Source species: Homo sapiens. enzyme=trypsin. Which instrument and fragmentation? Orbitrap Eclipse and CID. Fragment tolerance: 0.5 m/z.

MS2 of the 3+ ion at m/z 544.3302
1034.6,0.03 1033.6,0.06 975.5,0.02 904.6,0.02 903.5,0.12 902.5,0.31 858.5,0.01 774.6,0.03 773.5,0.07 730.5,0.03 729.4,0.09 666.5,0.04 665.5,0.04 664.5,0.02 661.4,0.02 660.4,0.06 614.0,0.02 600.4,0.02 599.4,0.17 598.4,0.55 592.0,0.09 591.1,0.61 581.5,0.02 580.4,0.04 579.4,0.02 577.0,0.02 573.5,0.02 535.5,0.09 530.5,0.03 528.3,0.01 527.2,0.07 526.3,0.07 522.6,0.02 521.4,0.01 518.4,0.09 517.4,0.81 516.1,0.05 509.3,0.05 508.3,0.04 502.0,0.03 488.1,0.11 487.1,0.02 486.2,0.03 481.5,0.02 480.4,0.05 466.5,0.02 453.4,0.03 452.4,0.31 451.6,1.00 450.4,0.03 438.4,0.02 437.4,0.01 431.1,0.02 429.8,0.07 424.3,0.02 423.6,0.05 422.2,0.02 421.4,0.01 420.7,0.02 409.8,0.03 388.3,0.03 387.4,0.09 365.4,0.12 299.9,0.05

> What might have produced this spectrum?
(+304.21)-EILLEMFK(+304.21)
P(correct): 0.99

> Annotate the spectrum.
365.4 y3 2+; 387.4 b4 2+; 429.8 y4 2+; 451.6 b5 2+ or y1; 486.2 y5 2+; 508.3 b6-H2O 2+; 517.4 b6 2+; 580.4 y2-H2O; 581.5 y2-H2O M+1; 591.1 b7 2+; 598.4 y2; 660.4 b3; 661.4 b3 M+1; 729.4 y3; 730.5 y3 M+1; 773.5 b4; 774.6 b4 M+1; 858.5 y4; 902.5 b5; 903.5 b5 M+1; 1033.6 b6; 1034.6 b6 M+1

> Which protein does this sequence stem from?
Threonine--tRNA ligase 2, cytoplasmic (TARS3, A2RTX5), residues 303 to 310.

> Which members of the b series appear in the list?
b3, b4, b5, b6 and b7.